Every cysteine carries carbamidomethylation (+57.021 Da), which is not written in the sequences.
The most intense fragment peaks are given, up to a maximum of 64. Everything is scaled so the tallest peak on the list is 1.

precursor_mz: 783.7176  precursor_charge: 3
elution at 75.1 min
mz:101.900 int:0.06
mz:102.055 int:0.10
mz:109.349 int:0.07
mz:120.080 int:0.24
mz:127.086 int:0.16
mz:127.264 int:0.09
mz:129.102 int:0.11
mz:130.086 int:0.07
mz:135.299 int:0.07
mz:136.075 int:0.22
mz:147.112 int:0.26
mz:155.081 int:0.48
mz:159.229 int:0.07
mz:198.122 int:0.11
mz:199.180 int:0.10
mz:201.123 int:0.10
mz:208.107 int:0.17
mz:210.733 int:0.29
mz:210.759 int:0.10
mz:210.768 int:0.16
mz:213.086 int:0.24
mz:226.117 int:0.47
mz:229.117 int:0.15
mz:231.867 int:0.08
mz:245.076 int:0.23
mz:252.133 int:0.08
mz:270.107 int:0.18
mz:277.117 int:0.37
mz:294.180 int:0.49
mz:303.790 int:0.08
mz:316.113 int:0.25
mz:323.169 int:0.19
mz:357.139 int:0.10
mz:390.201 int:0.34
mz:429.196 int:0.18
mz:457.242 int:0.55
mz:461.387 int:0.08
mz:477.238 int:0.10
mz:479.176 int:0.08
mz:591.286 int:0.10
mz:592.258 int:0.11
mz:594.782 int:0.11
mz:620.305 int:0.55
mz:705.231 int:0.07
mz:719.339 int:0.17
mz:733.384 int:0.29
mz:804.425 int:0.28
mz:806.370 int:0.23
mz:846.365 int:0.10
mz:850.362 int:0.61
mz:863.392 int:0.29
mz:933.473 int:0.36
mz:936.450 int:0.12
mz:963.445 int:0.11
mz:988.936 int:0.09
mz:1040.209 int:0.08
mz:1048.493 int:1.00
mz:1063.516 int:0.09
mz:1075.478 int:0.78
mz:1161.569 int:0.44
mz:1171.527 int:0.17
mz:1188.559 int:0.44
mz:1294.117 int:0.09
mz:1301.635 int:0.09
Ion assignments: 147.11 -> y1, 294.18 -> y2, 457.24 -> y3, 620.31 -> y4, 733.38 -> y5, 804.43 -> y6, 933.47 -> y7, 1048.49 -> y8, 1161.57 -> y9, 155.08 -> b2, 226.12 -> b3, 323.17 -> b4, 477.24 -> b6, 591.29 -> b7, 719.34 -> b8, 806.37 -> b9, 863.39 -> b10, 1075.48 -> b12, 1188.56 -> b13, 1301.64 -> b14, 129.10 -> y1-H2O, 130.09 -> y1-NH3, 208.11 -> b3-H2O, 846.37 -> b10-NH3, 1171.53 -> b13-NH3, 127.09 -> a2, 198.12 -> a3, 201.12 -> internal DI-CO, 213.09 -> internal PD, 229.12 -> internal DI, 245.08 -> internal DE, 252.13 -> internal PPG, 270.11 -> internal GPD, 316.11 -> internal DEA, 357.14 -> internal SGPD, 429.20 -> internal IDEA, 102.06 -> E immonium, 120.08 -> F immonium, 136.08 -> Y immonium
Putative IDs:
1) GPAPPGNQSGPDIIDEAIYYFK (99%)
PTMs: none | Formula: C108H157N25O34 | Share of listed intensity explained: 75% | Bonds covered: 18 of 21

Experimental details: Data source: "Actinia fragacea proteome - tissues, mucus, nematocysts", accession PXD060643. Source organism: Actinia fragacea. Conditions of this sample: extract: SDT buffer protein extract, trypsin digest. Enzyme: trypsin. Note that the data were acquired on Q Exactive HF with HCD fragmentation.